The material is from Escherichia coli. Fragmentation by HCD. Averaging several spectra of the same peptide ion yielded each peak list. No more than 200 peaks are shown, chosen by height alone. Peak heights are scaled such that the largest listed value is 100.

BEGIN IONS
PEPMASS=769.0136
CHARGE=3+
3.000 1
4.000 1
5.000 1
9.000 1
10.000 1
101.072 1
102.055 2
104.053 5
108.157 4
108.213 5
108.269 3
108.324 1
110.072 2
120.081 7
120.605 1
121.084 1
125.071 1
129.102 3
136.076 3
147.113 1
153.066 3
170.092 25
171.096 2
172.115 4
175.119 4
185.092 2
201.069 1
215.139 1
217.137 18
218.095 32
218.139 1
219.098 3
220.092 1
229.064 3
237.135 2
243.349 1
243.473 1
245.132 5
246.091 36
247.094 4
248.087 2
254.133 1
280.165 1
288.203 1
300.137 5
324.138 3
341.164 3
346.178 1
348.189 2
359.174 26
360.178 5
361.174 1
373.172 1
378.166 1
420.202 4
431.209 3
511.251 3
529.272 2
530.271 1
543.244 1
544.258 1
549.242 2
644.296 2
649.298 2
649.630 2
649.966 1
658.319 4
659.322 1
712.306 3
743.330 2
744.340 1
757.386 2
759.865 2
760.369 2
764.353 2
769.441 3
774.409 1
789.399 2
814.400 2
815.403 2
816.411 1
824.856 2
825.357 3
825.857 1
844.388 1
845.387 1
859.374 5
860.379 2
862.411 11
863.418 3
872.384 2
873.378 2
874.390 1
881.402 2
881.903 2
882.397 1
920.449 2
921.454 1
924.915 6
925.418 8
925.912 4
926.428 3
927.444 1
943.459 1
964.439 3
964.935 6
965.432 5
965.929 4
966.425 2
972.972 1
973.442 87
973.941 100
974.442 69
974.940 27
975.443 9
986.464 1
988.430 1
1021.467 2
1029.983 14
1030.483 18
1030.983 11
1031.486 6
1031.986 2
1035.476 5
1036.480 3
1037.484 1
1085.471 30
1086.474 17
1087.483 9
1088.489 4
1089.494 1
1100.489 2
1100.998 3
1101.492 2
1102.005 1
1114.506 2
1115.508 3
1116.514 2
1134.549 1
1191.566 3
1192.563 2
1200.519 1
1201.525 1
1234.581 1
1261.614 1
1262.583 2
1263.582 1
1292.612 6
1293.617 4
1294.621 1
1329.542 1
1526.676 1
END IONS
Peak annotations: y1 +R = 175.119, y3 +NM = 420.202, y4 +E = 549.242, y5 +Y = 712.306, y6 +F = 859.374, y7 +E = 988.430, y8 +P = 1085.471, y8^2 = 543.244, y9 +D = 1200.519, y10 +E = 1329.542, y11^2 +R = 743.330, y12^2 +Y = 824.856, y13^2 +L = 881.402, y14^2 +S = 924.915, y15^2 +P = 973.442, y15^3 = 649.298, y16^2 +L = 1029.983, y13-18^2 = 872.384, y15-18^2 = 964.439, y15-17^2 = 964.935, y16-17^2 = 1021.467, b2-18 = 229.064, imm E = 102.055, imm M = 104.053, imm F = 120.081, imm Y = 136.076, imm F 13C = 121.084, y15^3 13C = 649.630, y15^3 13C2 = 649.966, y12^2 13C = 825.357, y12^2 13C2 = 825.857, y6 13C = 860.379, y13^2 13C = 881.903, y13^2 13C2 = 882.397, y14^2 13C = 925.418, y14^2 13C2 = 925.912, y14^2 13C3 = 926.428, y15-17^2 13C = 965.432, y15-17^2 13C2 = 965.929, y15-17^2 13C3 = 966.425, y15^2 13C = 973.941, y15^2 13C2 = 974.442, y15^2 13C3 = 974.940, y16^2 13C = 1030.483, y16^2 13C2 = 1030.983, y16^2 13C3 = 1031.486, y8 13C = 1086.474, y8 13C2 = 1087.483, y8 13C3 = 1088.489, y9 13C = 1201.525
Rank 1: N(deam)MLPSLYREDPEFYENMR (almost certain, 99%)
Monoisotopic mass: 2304.0191 Da
Share of listed intensity explained: 59%
Cleavages seen: 15 of 17
From protein: Inducible lysine decarboxylase (cadA, P0A9H3)